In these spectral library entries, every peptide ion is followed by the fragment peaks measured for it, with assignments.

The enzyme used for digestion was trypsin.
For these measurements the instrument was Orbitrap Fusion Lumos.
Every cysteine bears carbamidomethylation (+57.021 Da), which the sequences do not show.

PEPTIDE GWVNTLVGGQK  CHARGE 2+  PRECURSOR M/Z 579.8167
- 110.071 | 8
- 120.080 | 9
- 129.102 | 8 = y1-H2O
- 130.065 | 6
- 132.081 | 20
- 136.075 | 5
- 147.113 | 12 = y1
- 159.091 | 11 = imm. W
- 183.148 | 6
- 187.086 | 18
- 201.105 | 6
- 212.102 | 8
- 214.118 | 6 = internal VN
- 216.113 | 42 = a2
- 229.102 | 5
- 244.107 | 100 = b2
- 259.090 | 4
- 286.122 | 6
- 294.182 | 13
- 302.150 | 7
- 332.192 | 7 = y3
- 343.177 | 5 = b3
- 351.202 | 18
- 389.213 | 35 = y4
- 405.193 | 22
- 433.192 | 13
- 448.254 | 44
- 488.282 | 27 = y5
- 529.253 | 7
- 561.285 | 33
- 601.365 | 17 = y6
- 702.414 | 25 = y7
- 739.257 | 5
- 775.410 | 8
- 798.444 | 9 = y8-H2O
- 799.427 | 19 = y8-NH3
- 816.456 | 70 = y8
- 898.503 | 8 = y9-NH3
- 915.521 | 50 = y9
- 1057.507 | 14
Reliability: very high, 99%

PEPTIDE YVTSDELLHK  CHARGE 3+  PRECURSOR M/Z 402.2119
- 102.055 | 3 = imm. E
- 110.071 | 20 = imm. H
- 119.049 | 5
- 128.107 | 4
- 129.102 | 4 = y1-H2O
- 130.086 | 4 = y1-NH3
- 136.076 | 100 = imm. Y
- 143.082 | 4
- 147.044 | 3
- 147.113 | 6 = y1
- 156.076 | 5
- 161.092 | 13 = internal TS-CO
- 173.128 | 15 = internal VT-CO
- 175.118 | 7
- 178.188 | 3
- 183.113 | 3 = internal VT-H2O
- 189.087 | 6 = internal TS
- 201.123 | 5 = internal VT
- 223.155 | 4 = internal LH-CO
- 234.122 | 3
- 235.144 | 38 = a2
- 245.078 | 4 = internal DE
- 251.150 | 15 = internal LH
- 263.140 | 3 = b2
- 266.160 | 14 = y2-H2O
- 284.171 | 25 = y2
- 286.102 | 3
- 323.908 | 41
- 332.109 | 4 = internal SDE
- 358.160 | 4 = internal DEL
- 397.255 | 11 = y3
- 421.725 | 3
- 484.263 | 7
- 510.344 | 9 = y4
- 603.339 | 4
- 639.384 | 9 = y5
- 754.408 | 16 = y6
- 841.434 | 11 = y7
- 842.448 | 7
- 942.483 | 4 = y8
Reliability: very high, 99%

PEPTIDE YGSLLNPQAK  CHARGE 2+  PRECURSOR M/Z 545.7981
- 100.885 | 5
- 102.054 | 4
- 120.080 | 6
- 120.651 | 4
- 129.101 | 6 = y1-H2O
- 136.075 | 100 = imm. Y
- 146.743 | 5
- 147.113 | 10 = y1
- 173.128 | 19
- 175.119 | 14
- 185.164 | 8
- 187.594 | 5
- 193.096 | 13 = a2
- 200.995 | 5
- 201.122 | 7 = y2-NH3
- 218.150 | 6 = y2
- 221.092 | 38 = b2
- 226.118 | 14 = internal PQ
- 240.133 | 11 = internal GSL-H2O
- 245.760 | 5
- 258.145 | 6 = internal GSL
- 290.112 | 19 = b3-H2O
- 297.154 | 13 = internal PQA
- 308.122 | 32 = b3
- 340.162 | 8 = internal NPQ
- 342.569 | 7
- 375.196 | 8
- 402.126 | 6
- 403.198 | 7 = b4-H2O
- 421.201 | 7 = b4
- 443.259 | 89 = y4
- 460.256 | 7
- 540.269 | 9 = y5-NH3
- 557.303 | 51 = y5
- 569.754 | 8
- 670.387 | 57 = y6
- 745.303 | 7
- 783.475 | 10 = y7
- 870.508 | 17 = y8
- 927.522 | 47 = y9
Reliability: very high, 99%

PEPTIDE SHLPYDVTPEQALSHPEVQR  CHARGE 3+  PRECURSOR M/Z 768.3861
- 110.071 | 5 = imm. H
- 175.119 | 5 = y1
- 195.087 | 3
- 197.103 | 5 = a2
- 207.087 | 3 = b2-H2O
- 208.071 | 7
- 225.098 | 100 = b2
- 233.129 | 8 = internal PY-CO
- 261.124 | 4 = internal PY
- 320.171 | 11 = b3-H2O
- 338.182 | 66 = b3
- 355.160 | 6 = internal PEQ
- 376.150 | 32 = internal PYD
- 376.196 | 2
- 402.246 | 4 = y3
- 447.223 | 10
- 475.218 | 13 = internal PYDV
- 477.200 | 2
- 539.281 | 2 = internal PEQAL
- 558.254 | 8
- 576.266 | 10 = internal PYDVT
- 628.339 | 41 = y5
- 747.388 | 3 = y6-H2O
- 765.393 | 14 = y6
- 812.393 | 3 = b7
- 852.430 | 29 = y7
- 913.437 | 3 = b8
- 965.510 | 12 = y8
- 1036.555 | 14 = y9
- 1164.609 | 12 = y10
- 1293.659 | 4 = y11
- 1339.638 | 2
- 1373.691 | 4 = y12-NH3
- 1390.706 | 91 = y12
- 1392.701 | 9
- 1491.750 | 17 = y13
- 1492.735 | 6
- 1868.923 | 4 = y16
- 1947.951 | 6 = y17-H2O
- 1965.961 | 31 = y17
Reliability: very high, 99%

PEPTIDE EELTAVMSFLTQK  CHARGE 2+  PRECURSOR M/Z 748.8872
- 101.756 | 12
- 119.120 | 16
- 142.587 | 16
- 170.240 | 16
- 197.128 | 23
- 231.097 | 45 = a2
- 241.082 | 31 = b2-H2O
- 258.145 | 23 = y2-NH3
- 259.093 | 100 = b2
- 376.219 | 58 = y3
- 437.206 | 41
- 455.213 | 39 = b4-H2O
- 489.302 | 44 = y4
- 508.242 | 26
- 526.255 | 30 = b5-H2O
- 723.406 | 45 = y6
- 854.444 | 95 = y7
- 953.512 | 36 = y8
- 1024.557 | 35 = y9
- 1025.541 | 39
- 1126.615 | 36
- 1428.922 | 23
Reliability: very high, 99%